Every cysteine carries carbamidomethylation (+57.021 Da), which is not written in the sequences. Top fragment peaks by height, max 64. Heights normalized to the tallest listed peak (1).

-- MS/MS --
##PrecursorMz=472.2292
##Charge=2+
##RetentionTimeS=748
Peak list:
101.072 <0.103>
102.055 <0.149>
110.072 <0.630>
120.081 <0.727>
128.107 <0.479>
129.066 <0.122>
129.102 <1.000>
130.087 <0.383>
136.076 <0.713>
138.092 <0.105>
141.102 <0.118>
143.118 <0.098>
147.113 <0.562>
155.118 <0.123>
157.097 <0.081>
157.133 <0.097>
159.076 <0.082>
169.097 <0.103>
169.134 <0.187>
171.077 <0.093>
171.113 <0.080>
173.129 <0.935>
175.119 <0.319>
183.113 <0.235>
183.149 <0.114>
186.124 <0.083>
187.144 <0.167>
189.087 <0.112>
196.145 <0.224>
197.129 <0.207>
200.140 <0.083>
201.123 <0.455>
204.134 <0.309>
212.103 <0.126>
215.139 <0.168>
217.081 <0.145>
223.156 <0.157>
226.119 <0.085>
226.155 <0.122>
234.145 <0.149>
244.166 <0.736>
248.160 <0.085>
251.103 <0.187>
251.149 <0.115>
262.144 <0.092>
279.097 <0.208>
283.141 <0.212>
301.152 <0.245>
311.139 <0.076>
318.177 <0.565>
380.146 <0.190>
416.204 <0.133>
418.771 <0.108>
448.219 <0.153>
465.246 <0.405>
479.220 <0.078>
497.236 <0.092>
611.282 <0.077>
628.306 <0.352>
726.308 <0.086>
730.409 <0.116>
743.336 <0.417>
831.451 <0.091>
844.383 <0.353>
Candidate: VTDYFNGK - secure
Chemical formula: C43H62N10O14; Theoretical neutral mass: 942.4447 Da; Error: -0.9 ppm; Share of listed intensity explained: 58%; Bonds covered: 7 of 7; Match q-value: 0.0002; Neutral mass: 942.444 Da; Order not shown by the fragments: none
Ion assignments:
* 147.113 = y1
* 204.134 = y2
* 318.177 = y3
* 465.246 = y4
* 628.306 = y5
* 743.336 = y6
* 844.383 = y7
* 201.123 = b2
* 129.102 = y1-H2O
* 130.087 = y1-NH3
* 186.124 = y2-H2O
* 301.152 = y3-NH3
* 448.219 = y4-NH3
* 611.282 = y5-NH3
* 726.308 = y6-NH3
* 183.113 = b2-H2O
* 173.129 = a2
* 189.087 = int(TD-CO)
* 217.081 = int(TD)
* 251.103 = int(DY-CO)
* 279.097 = int(DY)
* 311.139 = int(YF)
* 380.146 = int(TDY)
* 120.081 = imm(F)
* 136.076 = imm(Y)

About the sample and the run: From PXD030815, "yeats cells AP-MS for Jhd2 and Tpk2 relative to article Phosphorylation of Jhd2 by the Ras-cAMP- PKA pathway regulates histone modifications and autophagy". The sample was prepared from Saccharomyces cerevisiae. Digest: trypsin. Note that the data were acquired on Q Exactive HF with HCD fragmentation.